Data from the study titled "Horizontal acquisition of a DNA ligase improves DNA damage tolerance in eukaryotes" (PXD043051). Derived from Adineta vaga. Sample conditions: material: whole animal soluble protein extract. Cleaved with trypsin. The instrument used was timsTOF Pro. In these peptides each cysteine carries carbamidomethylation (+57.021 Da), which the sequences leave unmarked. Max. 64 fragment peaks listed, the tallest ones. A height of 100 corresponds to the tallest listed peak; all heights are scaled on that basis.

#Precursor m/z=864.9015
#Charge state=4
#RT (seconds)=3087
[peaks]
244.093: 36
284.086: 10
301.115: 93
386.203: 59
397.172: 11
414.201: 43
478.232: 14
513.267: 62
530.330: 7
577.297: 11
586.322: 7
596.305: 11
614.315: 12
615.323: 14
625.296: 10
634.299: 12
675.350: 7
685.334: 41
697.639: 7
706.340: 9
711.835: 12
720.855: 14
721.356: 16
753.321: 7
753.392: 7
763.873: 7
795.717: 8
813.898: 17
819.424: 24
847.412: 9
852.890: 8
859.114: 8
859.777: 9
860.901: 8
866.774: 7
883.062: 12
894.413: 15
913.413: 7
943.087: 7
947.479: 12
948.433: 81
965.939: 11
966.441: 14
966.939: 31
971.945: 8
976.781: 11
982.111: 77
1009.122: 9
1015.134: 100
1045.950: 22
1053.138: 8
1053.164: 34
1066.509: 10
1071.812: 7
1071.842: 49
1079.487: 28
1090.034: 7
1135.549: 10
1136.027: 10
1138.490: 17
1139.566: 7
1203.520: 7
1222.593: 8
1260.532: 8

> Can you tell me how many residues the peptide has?
Residue count: 32.

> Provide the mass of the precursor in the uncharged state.
Subtract 1.00728 from the m/z and multiply the result by 4: 3455.577 Da.

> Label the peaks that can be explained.
244.09 is b2; 284.09 is b3-NH3; 301.12 is b3; 386.20 is a4; 397.17 is b4-NH3; 414.20 is b4; 513.27 is b5; 577.30 is y5; 586.32 is a6; 596.31 is b6-H2O; 614.32 is b6; 675.35 is b13-NH3++; 685.33 is y13++; 697.64 is y19+++; 706.34 is y6; 720.86 is y14++; 721.36 is y14++ iso1; 763.87 is b14++; 813.90 is y15++; 819.42 is y7; 883.06 is y24+++; 947.48 is y9; 948.43 is y26+++; 965.94 is y18++; 966.44 is y18++ iso1; 966.94 is y18++ iso2; 982.11 is y27+++; 1015.13 is y28+++; 1045.95 is y19++; 1071.84 is y30+++; 1135.55 is y11; 1138.49 is y21++; 1222.59 is y12

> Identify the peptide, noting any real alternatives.
1. DQGIVTPVKDQGQCGSCWAFSSTGALEGHHAR (confidence 99%)

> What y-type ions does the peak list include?
y5, y6, y7, y9, y11, y12, y13, y14, y15, y18, y19, y21, y24, y26, y27, y28 and y30.

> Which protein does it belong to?
Uncharacterized protein (EDS130_LOCUS7282, A0A813WA04, Adineta ricciae), residues 185 to 216 (other genes whose proteins hold it: 2).